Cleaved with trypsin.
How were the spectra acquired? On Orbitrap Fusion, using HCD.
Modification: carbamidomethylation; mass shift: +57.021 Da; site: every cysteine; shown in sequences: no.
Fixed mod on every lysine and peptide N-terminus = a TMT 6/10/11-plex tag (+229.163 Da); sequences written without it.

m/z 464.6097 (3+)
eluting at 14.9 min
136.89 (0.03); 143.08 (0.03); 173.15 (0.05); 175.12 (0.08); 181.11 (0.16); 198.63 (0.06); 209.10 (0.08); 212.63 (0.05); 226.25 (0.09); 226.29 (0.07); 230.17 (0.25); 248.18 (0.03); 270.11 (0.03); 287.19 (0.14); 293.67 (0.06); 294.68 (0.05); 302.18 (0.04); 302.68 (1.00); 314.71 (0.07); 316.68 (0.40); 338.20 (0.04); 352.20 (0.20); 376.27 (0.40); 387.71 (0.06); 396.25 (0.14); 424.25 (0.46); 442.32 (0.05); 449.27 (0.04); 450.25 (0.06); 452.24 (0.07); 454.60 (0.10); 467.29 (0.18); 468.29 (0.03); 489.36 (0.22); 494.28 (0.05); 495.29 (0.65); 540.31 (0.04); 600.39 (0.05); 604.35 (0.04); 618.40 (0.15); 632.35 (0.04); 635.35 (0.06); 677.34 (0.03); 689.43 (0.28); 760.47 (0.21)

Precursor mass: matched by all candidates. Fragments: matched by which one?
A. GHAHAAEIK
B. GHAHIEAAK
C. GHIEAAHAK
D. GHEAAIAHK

A, namely GHAHAAEIK. The b and y ions that match come to 15 for A, 9 for B, 4 for C and 4 for D.

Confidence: 0.99
Labelled peaks: 143.08 AA internal, 181.11 HA-CO internal, 209.10 HA internal, 212.63 b2++, 230.17 whole tag, 287.19 b1, 316.68 b4++, 352.20 b5++, 376.27 y1, 387.71 b6++, 396.25 a2, 424.25 b2, 449.27 y6++, 452.24 b7++, 467.29 a3, 489.36 y2, 495.29 b3, 600.39 y3-H2O, 604.35 a4, 618.40 y3, 632.35 b4, 689.43 y4, 760.47 y5